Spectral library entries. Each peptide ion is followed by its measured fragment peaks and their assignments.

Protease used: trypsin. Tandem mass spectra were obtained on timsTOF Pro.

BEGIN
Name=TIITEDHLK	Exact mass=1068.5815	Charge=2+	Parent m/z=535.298
ProductMz,height,Annotation
236.062,7,
253.089,6,
299.156,5,
307.140,5,
346.107,4,
359.165,4,
364.123,15,int EDH-H2O
382.133,28,int EDH
397.254,17,y3
410.127,6,
411.159,8,
418.211,6,
455.187,14,
458.228,5,
465.172,5,
477.213,4,
483.181,51,int TEDH
495.216,8,int EDHL
512.281,13,y4
524.243,6,
550.266,6,
551.249,18,
562.299,4,
568.268,66,
596.266,75,
614.276,7,
616.302,6,
623.307,6,y5-H2O
636.328,4,
641.324,25,y5
681.334,5,
681.359,32,
691.338,6,
709.349,40,
724.354,13,y6-H2O
727.361,4,
742.367,96,y6
811.427,5,
837.445,11,y7-H2O
855.454,100,y7
END
Confidence in the match: 0.99

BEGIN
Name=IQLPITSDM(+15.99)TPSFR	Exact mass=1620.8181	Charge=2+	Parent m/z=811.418
ProductMz,height,Annotation
226.126,3,
242.148,14,b2
312.191,4,int PIT
355.232,7,b3
407.262,2,
409.217,2,y3
506.270,7,y4
514.249,2,int PITSD
590.291,3,y5-NH3
607.321,4,y5
634.818,4,
658.839,3,
690.365,4,
723.275,4,
754.354,4,y6
869.388,2,y7
871.376,2,
956.412,12,y8
974.517,2,
993.461,6,y9-CH4SO
1057.460,26,y9
1106.541,3,y10-CH4SO
1170.545,7,y10
1203.597,20,y11-CH4SO
1217.474,2,
1249.590,8,y11-H2O
1267.594,100,y11
1317.682,2,
1380.679,40,y12
1380.732,2,
1489.722,4,
1508.726,2,y13
1587.793,2,
1621.687,4,
1621.728,3,
1751.881,3,
2045.080,3,
2094.132,3,
2191.186,6,
2288.241,13,
END
Confidence in the match: 0.99

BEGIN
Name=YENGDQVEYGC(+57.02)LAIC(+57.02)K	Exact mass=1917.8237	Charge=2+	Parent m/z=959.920
ProductMz,height,Annotation
265.117,2,a2
307.142,5,y2
407.157,3,b3
420.225,9,y3
464.176,2,b4
491.262,5,y4
497.198,2,
504.276,3,
514.228,2,
516.179,2,
561.181,4,
562.216,2,
579.203,7,b5
596.231,3,
604.344,5,y5
672.213,2,
690.231,3,b6-NH3
694.272,2,
707.262,6,b6
764.373,4,y6
771.291,3,
778.340,3,
789.308,3,b7-NH3
806.328,11,b7
821.399,15,y7
917.356,5,b8-H2O
935.372,5,b8
950.910,9,p-H2O++
951.460,2,
984.458,14,y8
1098.427,3,b9
1113.504,20,y9
1212.574,4,y10
1608.704,3,y14-H2O
1626.731,13,y14
1884.771,3,
1900.806,19,
1917.935,100,
1918.102,2,
1918.829,94,p
END
Confidence in the match: 0.99